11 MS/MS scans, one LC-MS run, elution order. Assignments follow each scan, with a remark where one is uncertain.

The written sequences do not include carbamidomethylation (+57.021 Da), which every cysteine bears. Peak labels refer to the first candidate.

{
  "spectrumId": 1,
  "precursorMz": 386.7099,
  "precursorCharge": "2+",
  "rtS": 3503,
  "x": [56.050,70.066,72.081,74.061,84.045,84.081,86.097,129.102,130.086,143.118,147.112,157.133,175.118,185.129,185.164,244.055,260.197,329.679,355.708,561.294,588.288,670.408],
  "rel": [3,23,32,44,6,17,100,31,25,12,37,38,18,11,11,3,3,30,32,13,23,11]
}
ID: no reliable match
Observed mass: 771.405 Da

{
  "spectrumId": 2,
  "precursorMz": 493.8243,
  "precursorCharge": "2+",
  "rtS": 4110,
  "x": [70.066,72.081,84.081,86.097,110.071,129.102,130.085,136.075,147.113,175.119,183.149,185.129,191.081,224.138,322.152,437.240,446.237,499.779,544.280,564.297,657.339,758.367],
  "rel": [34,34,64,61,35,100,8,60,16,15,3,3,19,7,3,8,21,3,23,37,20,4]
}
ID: no confident match
Observed mass: 985.634 Da

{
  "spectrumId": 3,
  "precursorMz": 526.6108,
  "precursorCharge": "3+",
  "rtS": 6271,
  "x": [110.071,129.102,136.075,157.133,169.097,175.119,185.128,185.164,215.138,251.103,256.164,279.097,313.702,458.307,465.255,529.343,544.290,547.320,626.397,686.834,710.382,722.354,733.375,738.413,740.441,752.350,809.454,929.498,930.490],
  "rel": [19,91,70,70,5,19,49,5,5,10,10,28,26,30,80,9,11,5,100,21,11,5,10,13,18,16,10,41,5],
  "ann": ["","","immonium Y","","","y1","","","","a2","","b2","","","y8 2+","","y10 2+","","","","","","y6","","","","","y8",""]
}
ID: YDLVSAPVVDKSER (85%)
Share of listed intensity explained: 34% | Observed mass: 1576.811 Da
Likely also present: KVPIGENVNPAVIAR, 3+, precursor 526.31. Ions: y4 = 458.307, y5 = 529.343, y6 = 626.397, b7 = 738.413, y7 = 740.441

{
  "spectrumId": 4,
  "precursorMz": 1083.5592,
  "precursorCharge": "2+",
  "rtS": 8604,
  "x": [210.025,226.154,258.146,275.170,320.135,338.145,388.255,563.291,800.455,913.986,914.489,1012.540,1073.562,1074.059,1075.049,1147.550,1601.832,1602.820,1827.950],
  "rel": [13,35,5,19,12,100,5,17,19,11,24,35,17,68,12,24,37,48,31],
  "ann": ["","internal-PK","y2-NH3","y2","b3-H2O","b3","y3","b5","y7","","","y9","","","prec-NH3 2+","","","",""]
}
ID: EAHPKPFM(+15.99)SLPDGQNLIQK (90%)
Share of listed intensity explained: 49% | Observed mass: 2165.104 Da

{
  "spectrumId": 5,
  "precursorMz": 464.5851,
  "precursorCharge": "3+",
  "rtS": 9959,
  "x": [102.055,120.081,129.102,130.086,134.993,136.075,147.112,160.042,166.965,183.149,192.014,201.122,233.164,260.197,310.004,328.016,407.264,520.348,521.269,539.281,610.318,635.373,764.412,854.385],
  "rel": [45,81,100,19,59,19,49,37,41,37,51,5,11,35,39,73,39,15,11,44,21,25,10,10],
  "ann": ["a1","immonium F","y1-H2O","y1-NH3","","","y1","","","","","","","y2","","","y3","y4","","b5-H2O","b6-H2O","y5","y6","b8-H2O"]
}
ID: EDLKAAEDLFLK (99%)
Share of listed intensity explained: 56% | Observed mass: 1390.733 Da

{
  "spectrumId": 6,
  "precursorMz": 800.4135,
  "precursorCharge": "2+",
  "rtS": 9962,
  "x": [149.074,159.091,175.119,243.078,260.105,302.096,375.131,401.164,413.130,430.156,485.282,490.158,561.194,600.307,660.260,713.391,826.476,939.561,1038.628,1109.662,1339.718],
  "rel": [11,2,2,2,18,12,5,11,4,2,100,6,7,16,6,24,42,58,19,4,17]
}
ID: unidentified
Observed mass: 1598.812 Da

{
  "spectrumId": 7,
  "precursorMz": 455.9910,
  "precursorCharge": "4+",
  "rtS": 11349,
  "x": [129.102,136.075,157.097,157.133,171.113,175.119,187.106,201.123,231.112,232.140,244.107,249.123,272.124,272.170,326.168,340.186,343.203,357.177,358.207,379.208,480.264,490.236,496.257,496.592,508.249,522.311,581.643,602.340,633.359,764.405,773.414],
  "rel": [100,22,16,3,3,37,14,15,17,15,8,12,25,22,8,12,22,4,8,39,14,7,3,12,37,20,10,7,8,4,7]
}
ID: not identified
Observed mass: 1819.935 Da

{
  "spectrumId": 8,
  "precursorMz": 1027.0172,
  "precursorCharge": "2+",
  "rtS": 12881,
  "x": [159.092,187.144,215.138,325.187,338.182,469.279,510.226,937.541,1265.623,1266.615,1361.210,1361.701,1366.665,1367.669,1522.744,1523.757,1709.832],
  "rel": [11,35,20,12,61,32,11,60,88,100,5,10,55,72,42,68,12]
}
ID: unknown
Observed mass: 2052.020 Da

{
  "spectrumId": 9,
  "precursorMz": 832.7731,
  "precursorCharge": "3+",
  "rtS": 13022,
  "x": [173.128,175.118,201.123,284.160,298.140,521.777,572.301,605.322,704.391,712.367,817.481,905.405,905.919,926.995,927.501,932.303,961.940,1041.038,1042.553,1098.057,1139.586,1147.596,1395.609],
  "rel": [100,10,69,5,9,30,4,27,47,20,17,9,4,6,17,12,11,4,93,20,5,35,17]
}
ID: no peptide assigned
Observed mass: 2495.297 Da

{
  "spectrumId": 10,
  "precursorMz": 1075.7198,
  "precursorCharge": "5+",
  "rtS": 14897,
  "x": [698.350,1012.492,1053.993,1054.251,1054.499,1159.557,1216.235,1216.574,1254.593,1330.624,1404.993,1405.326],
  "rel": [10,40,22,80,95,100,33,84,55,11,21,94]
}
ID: no reliable match
Observed mass: 5373.563 Da

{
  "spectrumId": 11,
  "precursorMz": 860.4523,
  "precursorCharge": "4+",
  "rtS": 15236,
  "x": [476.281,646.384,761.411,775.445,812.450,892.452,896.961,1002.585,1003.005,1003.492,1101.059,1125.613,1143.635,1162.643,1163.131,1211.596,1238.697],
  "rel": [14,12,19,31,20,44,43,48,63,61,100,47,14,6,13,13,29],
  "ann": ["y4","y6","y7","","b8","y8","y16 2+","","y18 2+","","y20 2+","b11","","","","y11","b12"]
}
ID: KVISTPADIEALPVPDPQKDLGYVMDAVSTIR (90%)
Share of listed intensity explained: 70% | Observed mass: 3437.780 Da

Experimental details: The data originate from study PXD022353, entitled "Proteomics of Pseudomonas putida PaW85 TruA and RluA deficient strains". The sample was sourced from Pseudomonas putida KT2440. Sample conditions: strain: PaW85 (KT2440 isogenic); material: whole cells; genotype: rluA deletion; medium: M9 glucose + casamino acids; time: mid-log phase. Proteins were digested with trypsin. Recorded on LTQ Orbitrap XL.